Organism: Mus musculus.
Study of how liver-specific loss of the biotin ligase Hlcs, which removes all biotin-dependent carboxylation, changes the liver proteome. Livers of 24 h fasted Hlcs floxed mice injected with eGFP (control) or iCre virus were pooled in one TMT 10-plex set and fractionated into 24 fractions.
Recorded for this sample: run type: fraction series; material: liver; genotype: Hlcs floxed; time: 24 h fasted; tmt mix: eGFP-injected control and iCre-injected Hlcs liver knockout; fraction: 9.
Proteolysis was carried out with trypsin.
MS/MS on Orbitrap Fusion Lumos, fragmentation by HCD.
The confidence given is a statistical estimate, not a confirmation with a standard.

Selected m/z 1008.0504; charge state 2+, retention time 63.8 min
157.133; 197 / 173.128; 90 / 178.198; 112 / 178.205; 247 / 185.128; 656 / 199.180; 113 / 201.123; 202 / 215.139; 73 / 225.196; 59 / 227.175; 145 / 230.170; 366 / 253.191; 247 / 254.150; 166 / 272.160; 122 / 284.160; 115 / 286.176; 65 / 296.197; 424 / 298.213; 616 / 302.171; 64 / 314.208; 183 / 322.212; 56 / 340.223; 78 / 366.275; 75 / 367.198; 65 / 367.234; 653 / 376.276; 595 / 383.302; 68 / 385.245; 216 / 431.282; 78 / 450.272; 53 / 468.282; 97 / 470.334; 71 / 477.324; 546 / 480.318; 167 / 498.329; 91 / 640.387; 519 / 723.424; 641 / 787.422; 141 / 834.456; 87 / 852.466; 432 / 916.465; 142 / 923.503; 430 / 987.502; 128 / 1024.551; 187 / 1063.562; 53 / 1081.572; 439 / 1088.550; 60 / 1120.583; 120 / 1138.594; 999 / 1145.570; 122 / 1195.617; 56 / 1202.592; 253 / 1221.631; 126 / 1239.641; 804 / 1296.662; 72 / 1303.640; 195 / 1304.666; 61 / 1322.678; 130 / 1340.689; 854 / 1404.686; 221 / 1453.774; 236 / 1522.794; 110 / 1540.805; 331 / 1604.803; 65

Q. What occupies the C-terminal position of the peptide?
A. It is lysine (K).

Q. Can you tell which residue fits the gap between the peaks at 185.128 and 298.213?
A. The gap comes to 113.085. The residue that fits is leucine or isoleucine (L/I), residue mass 113.084.

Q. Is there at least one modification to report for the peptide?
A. Yes: oxidation on M14 and a TMT 6/10/11-plex tag on K17.

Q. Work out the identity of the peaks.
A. {"376.276": "y(1)", "477.324": "y(2)", "640.387": "y(3)", "787.422": "y(4)", "916.465": "y(5)", "987.502": "y(6)", "1088.550": "y(7)", "1145.570": "y(8)", "1202.592": "y(9)", "1303.640": "y(10)", "1404.686": "y(11)", "1604.803": "y(13)", "185.128": "b(2)", "298.213": "b(3)", "498.329": "b(5)", "723.424": "y(4)-CH4SO", "852.466": "y(5)-CH4SO", "923.503": "y(6)-CH4SO", "1024.551": "y(7)-CH4SO", "1081.572": "y(8)-CH4SO", "1138.594": "y(9)-CH4SO", "1239.641": "y(10)-CH4SO", "1340.689": "y(11)-CH4SO", "1453.774": "y(12)-CH4SO", "1540.805": "y(13)-CH4SO", "480.318": "b(5)-H2O", "157.133": "a(2)", "470.334": "a(5)", "284.160": "SLT-H2O internal", "296.197": "LLS-H2O internal", "302.171": "SLT internal", "314.208": "LLS internal", "385.245": "ALLS internal", "230.170": "whole tag"}

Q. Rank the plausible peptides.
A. LALLSLTTGGTAEM[Oxidation]YTK[TMT6plex] (secure)